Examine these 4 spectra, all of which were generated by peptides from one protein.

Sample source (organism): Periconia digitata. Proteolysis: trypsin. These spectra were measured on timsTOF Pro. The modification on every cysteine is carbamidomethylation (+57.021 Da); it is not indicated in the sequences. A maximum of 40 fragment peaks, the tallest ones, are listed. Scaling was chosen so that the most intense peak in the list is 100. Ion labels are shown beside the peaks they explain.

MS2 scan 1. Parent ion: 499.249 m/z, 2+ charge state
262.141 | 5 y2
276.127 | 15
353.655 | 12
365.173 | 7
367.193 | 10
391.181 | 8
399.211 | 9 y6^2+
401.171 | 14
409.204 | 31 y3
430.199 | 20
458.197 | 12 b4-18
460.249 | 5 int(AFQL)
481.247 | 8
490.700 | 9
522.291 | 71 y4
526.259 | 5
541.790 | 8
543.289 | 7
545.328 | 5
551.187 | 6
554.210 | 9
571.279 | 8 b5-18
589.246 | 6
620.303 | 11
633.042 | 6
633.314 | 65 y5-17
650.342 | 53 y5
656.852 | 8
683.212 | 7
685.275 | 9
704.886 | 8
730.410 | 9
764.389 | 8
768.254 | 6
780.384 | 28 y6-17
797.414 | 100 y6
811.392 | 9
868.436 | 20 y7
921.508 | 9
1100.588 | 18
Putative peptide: EAFQLFDK
Confidence: very high, 99%

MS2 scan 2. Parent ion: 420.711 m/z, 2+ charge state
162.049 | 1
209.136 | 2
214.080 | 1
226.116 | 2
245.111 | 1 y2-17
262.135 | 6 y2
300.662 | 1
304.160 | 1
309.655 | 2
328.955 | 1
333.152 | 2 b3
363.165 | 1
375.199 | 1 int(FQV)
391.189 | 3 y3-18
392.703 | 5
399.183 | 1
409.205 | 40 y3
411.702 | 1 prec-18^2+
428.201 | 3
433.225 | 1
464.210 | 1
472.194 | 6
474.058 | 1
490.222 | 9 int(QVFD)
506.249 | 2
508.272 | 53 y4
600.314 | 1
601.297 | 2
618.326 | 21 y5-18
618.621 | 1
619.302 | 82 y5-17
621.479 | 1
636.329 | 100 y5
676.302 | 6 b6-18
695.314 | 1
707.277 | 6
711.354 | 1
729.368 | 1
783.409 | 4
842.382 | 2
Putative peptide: GFQVFDK
Confidence: very high, 99%

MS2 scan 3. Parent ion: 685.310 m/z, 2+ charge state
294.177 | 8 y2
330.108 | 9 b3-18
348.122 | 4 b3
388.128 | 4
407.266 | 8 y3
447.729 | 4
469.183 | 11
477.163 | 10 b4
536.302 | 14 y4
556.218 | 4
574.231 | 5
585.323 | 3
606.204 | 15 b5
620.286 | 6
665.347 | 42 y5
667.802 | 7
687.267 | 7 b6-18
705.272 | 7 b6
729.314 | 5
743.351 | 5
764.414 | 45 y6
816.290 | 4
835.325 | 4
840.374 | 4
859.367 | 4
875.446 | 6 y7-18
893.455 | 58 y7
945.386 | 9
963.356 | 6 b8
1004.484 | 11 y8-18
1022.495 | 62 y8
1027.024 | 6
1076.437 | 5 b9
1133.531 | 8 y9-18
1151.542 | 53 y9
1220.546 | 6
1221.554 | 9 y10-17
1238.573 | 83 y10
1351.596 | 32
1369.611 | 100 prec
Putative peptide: MSEEEVEELFK
Confidence: very high, 99%

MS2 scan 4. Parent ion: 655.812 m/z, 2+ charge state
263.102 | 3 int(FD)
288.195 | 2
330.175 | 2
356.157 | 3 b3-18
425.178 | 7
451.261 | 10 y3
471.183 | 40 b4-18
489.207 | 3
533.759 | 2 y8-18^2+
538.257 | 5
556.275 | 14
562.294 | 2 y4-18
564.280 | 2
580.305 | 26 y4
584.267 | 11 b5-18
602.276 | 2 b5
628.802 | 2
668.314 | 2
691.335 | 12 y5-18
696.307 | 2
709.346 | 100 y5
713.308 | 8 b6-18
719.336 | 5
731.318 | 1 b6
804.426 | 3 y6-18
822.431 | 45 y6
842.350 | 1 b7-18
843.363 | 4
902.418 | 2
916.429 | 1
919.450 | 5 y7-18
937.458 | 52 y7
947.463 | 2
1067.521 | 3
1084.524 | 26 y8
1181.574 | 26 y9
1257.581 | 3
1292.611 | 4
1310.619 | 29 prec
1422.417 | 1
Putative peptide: EPFDIEEYIR
Confidence: very high, 99%

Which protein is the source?
Calmodulin (PDIGIT_LOCUS8672, A0A9W4UFP1).

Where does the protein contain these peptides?
EAFQLFDK (8-15), EPFDIEEYIR (70-79), GFQVFDK (80-86), MSEEEVEELFK (108-118).

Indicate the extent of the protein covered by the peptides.
36 of 167 residues (22%).